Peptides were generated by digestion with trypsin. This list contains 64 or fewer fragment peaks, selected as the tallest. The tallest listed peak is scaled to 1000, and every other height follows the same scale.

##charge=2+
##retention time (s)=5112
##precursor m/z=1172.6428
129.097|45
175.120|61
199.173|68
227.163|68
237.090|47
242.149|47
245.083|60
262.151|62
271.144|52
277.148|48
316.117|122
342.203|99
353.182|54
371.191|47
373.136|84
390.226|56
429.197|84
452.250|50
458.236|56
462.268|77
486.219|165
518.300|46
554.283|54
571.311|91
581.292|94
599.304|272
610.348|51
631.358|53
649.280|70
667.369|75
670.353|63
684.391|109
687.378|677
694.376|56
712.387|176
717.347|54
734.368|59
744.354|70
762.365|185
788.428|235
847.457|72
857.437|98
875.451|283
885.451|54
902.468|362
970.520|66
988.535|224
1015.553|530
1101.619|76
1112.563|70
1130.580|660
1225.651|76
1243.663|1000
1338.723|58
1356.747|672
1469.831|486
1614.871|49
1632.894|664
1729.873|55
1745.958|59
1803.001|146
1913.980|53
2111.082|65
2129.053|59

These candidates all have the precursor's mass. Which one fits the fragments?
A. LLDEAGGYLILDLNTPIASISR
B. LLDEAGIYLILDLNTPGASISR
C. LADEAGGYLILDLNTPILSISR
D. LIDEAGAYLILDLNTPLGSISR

Choice B, LLDEAGIYLILDLNTPGASISR. b and y ion matches: 7 for A, 19 for B, 4 for C and 8 for D.

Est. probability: 99%
Marked peaks: {"y1": 175.12, "internal AGI": 242.15, "y2": 262.15, "b3": 342.20, "internal EAGI": 371.19, "internal DEAG": 373.14, "internal LDEA": 429.20, "y4": 462.27, "a6": 571.31, "b6-H2O": 581.29, "b6": 599.30, "y7-NH3": 670.35, "a7": 684.39, "y7": 687.38, "b7-H2O": 694.38, "b7": 712.39, "y8": 788.43, "a8": 847.46, "b8-H2O": 857.44, "b8": 875.45, "y9": 902.47, "b9-H2O": 970.52, "b9": 988.54, "y10": 1015.55, "b10": 1101.62, "y11-H2O": 1112.56, "y11": 1130.58, "y12-H2O": 1225.65, "y12": 1243.66, "y13": 1356.75, "y14": 1469.83, "y15-H2O": 1614.87, "y15": 1632.89, "y17": 1803.00}